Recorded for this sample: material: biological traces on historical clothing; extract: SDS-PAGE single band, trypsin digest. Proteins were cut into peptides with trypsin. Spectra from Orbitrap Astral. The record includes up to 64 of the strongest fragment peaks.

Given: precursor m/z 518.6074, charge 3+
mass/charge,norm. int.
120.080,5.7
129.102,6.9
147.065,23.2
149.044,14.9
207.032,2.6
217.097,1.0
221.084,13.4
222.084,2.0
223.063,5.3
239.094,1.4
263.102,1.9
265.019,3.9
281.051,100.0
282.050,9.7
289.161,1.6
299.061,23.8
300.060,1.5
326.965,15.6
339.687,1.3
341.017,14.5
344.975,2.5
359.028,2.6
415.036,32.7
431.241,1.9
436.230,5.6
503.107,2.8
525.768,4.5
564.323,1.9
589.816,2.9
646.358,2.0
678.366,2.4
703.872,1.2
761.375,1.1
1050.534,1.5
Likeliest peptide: FDLKGESVNKFNR
Confidence: fairly confident
Calculated monoisotopic mass: 1552.7998 Da | Precursor mass error: +0.4 ppm | Explained intensity: 11% | Backbone bonds with an ion: 8 of 12 | Stretches of unproven order: G5-V8, N12-R13
Fragment annotation:
  120.080 imm F
  436.230 y3
  525.768 y9 2+
  589.816 y10 2+
  678.366 y5
  646.358 y11 2+
  263.102 b2
  564.323 y4
  431.241 y11 3+
  289.161 y2
  1050.534 y9
  339.687 y5 2+
  703.872 y12 2+